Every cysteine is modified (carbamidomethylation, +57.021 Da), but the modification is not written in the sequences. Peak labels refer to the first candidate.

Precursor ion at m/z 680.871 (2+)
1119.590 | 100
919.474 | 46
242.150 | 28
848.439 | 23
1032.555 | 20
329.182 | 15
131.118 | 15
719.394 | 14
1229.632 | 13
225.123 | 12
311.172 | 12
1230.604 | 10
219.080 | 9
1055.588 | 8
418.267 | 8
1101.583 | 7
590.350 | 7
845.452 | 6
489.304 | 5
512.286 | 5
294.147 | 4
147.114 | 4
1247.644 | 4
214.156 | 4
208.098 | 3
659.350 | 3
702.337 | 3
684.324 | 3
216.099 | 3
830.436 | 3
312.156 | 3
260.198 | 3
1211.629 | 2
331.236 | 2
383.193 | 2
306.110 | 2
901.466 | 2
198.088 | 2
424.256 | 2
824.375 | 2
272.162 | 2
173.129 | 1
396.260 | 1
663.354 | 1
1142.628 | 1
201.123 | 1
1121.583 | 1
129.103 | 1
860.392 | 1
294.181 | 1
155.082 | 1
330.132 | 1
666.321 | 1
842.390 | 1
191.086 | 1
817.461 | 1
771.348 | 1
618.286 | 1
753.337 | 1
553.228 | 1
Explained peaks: {"y1": 147.114, "y2": 260.198, "y3": 331.236, "y4": 418.267, "y5": 489.304, "y6": 590.350, "y7": 719.394, "y8": 848.439, "y9": 919.474, "y10": 1032.555, "y11": 1119.590, "y12": 1247.644, "b2": 242.150, "b3": 329.182, "y1-H2O": 129.103, "y8-H2O": 830.436, "y9-H2O": 901.466, "y11-H2O": 1101.583, "y12-H2O": 1229.632, "b2-NH3": 225.123, "b3-H2O": 311.172, "b3-NH3": 312.156, "b4-H2O": 424.256, "a2": 214.156, "internal SL-CO": 173.129, "internal QS-H2O": 198.088, "internal SL": 201.123, "internal QS": 216.099, "internal SLA": 272.162, "internal AEE": 330.132}
Call: IQSLAEETASALK
Est. probability: 99%
Calculated monoisotopic mass: 1359.7246 Da
Bond coverage: 12 of 12
From protein: Exocyst complex component 8 (LOC113502834, A0A7E5WI46)
Protein positions: 40-52
Taxon: Trichoplusia ni
Observed mass: 1359.727 Da
Residues the ladder does not order: none

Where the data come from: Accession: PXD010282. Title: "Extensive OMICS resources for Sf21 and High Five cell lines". Organisms in this study: Spodoptera frugiperda and Trichoplusia ni. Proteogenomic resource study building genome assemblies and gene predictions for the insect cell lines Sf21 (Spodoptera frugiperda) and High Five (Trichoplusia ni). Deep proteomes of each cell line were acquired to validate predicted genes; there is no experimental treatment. The sample: strain: High Five; material: cells; extract: tryptic peptides, high pH reversed-phase prefractionated; method: MaxQuant Andromeda peak list, HCD FTMS. Digestion of the proteins employed trypsin. Fragments with a clear isotope pattern were recalculated as singly charged ions.